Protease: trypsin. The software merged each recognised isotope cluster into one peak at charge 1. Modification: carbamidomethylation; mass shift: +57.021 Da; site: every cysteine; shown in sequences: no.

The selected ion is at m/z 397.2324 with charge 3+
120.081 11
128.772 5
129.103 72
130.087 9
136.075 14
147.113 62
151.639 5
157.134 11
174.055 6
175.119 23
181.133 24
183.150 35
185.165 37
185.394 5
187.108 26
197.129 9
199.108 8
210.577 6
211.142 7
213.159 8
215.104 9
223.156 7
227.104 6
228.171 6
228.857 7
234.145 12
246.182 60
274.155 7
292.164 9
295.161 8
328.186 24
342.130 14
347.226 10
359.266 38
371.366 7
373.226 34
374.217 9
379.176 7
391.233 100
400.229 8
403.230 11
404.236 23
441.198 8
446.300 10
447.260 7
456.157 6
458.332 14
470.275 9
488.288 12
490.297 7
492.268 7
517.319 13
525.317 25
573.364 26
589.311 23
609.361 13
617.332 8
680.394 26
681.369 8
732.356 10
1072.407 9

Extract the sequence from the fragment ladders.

Neutral precursor mass: 1188.675 Da, from m/z 397.2324 at charge 3+.

y fragments, read from the C-terminus, starting with one water and one proton (19.018):
y1 147.113: +128.095 = K
y2 246.182: +99.069 = V
y3 359.266: +113.084 = L/I
y4 458.332: +99.066 = V
y5 573.364: +115.032 = D
MH+ exceeds the last y ion by 616.32, corresponding to a stretch that the mass alone does not identify

b series from the N-terminal end, starting value H+ (1.007):
b2 292.164: +291.157 = a gap consistent with K + Y
b3 391.233: +99.069 = V
b4 488.288: +97.055 = P
b5 617.332: +129.044 = E
b6 732.356: +115.024 = D

The steps fix [291.157]VPEDVLVK, where a mass stands for residues that they leave open. Each L may be isoleucine.

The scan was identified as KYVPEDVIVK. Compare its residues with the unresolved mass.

KY accounts for the 291.157 gap (calc. 291.158).
The peptide's calculated mass is 1188.675 Da.

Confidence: 99%
Peak identities: 147.113 y1 +K; 246.182 y2 +V; 359.266 y3 +I; 458.332 y4 +V; 573.364 y5 +D; 400.229 y7(2+) +PE; 292.164 b2 +KY; 391.233 b3 +V; 488.288 b4 +P; 617.332 b5 +E; 732.356 b6 +D; 129.103 y1-H2O; 130.087 y1-NH3; 228.171 y2-H2O; 274.155 b2-H2O; 373.226 b3-H2O; 470.275 b4-H2O; 185.165 int(VI-CO); 187.108 int(DV-CO); 197.129 int(VP); 199.108 int(PE-CO); 213.159 int(VI); 215.104 int(DV); 227.104 int(PE); 328.186 int(DVI); 342.130 int(PED); 441.198 int(VPED); 136.075 immonium Y